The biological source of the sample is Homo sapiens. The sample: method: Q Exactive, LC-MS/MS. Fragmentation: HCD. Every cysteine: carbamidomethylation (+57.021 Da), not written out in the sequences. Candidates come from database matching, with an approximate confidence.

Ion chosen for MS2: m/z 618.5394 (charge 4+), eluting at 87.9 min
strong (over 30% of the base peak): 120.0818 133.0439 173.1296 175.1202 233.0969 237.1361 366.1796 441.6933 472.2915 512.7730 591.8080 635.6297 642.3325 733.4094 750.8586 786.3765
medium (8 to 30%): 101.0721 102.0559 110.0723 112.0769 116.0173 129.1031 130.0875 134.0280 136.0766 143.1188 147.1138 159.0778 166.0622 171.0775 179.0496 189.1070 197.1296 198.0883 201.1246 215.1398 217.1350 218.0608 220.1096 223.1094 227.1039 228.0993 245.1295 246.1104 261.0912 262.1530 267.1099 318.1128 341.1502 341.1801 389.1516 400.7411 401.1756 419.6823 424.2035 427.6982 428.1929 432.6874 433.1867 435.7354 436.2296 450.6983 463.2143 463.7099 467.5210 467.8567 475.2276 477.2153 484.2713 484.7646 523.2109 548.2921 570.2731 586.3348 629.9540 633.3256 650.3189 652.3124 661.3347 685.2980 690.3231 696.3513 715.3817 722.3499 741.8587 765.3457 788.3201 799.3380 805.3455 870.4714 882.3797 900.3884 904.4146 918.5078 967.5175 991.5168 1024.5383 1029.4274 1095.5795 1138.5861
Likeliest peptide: VHEFGDNTAGCTSAGPHFNPLSR 99%
Formula: C105H155N33O35S
Theoretical neutral mass: 2470.1084 Da
From protein: Superoxide dismutase [Cu-Zn] (SOD1, P00441)
Species: Homo sapiens
Precursor neutral mass: 2470.128 Da
Order taken from the database: V1-H2, F4-G5, P20-L21
Assignments: 175.1202 = y1, 262.1530 = y2, 472.2915 = y4, 586.3348 = y5, 733.4094 = y6, 870.4714 = y7, 435.7354 = y7++, 967.5175 = y8, 1024.5383 = y9, 512.7730 = y9++, 1095.5795 = y10, 548.2921 = y10++, 591.8080 = y11++, 642.3325 = y12++, 722.3499 = y13++, 750.8586 = y14++, 786.3765 = y15++, 237.1361 = b2, 366.1796 = b3, 570.2731 = b5, 685.2980 = b6, 799.3380 = b7, 900.3884 = b8, 450.6983 = b8++, 633.3256 = y12-H2O++, 741.8587 = y14-H2O++, 882.3797 = b8-H2O, 441.6933 = b8-H2O++, 477.2153 = b9-H2O++, 159.0778 = internal SA, 173.1296 = internal LS-CO, 201.1246 = internal LS, 218.0608 = internal GC, 267.1099 = internal HE, 102.0559 = imm(E), 110.0723 = imm(H), 120.0818 = imm(F), 133.0439 = imm(C(cam))